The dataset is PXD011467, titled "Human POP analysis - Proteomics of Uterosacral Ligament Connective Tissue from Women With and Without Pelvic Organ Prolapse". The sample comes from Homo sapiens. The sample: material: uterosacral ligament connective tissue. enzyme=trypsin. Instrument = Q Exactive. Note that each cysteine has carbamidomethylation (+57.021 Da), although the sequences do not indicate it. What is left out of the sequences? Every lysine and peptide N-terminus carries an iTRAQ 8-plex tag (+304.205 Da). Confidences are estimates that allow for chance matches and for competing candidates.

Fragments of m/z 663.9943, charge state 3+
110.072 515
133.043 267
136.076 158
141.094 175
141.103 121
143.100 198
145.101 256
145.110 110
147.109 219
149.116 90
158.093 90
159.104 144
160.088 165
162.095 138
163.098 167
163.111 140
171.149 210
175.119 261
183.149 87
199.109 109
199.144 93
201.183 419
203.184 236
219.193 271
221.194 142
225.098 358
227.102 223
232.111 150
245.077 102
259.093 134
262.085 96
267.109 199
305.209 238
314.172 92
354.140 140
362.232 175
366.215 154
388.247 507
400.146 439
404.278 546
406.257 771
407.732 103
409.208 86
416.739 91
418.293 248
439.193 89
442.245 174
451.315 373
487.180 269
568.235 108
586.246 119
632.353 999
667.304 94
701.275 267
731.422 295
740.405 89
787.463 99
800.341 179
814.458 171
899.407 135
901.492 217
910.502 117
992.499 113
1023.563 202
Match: TPEVTCVVVDVSHED
Estimated probability: 0.99
Mods: only the fixed ones
Mass error: -2.9 ppm
Matched intensity: 37%
Cleavages seen: 10 of 14
Observed mass: 1988.961 Da
Cleavage: one end was not made by the enzyme
Peak annotations: 110.07 [imm. H]; 133.04 [imm. C(cam)]; 245.08 [y2-H2O]; 314.17 [int VVD]; 354.14 [int SHE]; 400.15 [y3]; 406.26 [b1]; 439.19 [int DVSH]; 487.18 [y4]; 568.24 [y5-H2O]; 586.25 [y5]; 632.35 [b3]; 701.28 [y6]; 731.42 [b4]; 800.34 [y7]; 814.46 [b5-H2O]; 899.41 [y8]; 992.50 [b6]